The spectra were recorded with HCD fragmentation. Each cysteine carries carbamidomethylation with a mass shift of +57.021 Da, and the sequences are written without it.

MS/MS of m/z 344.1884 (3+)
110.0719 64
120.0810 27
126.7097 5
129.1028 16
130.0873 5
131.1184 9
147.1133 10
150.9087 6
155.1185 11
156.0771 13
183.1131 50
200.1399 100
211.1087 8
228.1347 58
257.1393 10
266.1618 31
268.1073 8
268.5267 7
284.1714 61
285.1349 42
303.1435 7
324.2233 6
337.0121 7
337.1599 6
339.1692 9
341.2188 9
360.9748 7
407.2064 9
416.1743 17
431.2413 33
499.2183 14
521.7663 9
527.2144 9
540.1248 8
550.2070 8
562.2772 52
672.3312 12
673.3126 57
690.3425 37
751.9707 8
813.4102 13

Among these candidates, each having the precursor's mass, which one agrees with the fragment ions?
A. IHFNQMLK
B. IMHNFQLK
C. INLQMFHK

C
Compare the matched b and y ions: 1 for A, 1 for B and 7 for C.

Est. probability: 99%
Fragment assignments: a2+ 200.1399 | imm. H 110.0719 | y2+ 284.1714 | b2+ 228.1347 | y5-NH3+ 673.3126 | y4+ 562.2772 | int. FH 285.1349 | y5+ 690.3425 | y3+ 431.2413 | y2-H2O+ 266.1618 | imm. F 120.0810 | int. MFH 416.1743 | y1-H2O+ 129.1028 | y1+ 147.1133 | int. FH-CO 257.1393 | b3+ 341.2188 | b2-NH3+ 211.1087 | y5-NH3++ 337.1599 | y1-NH3+ 130.0873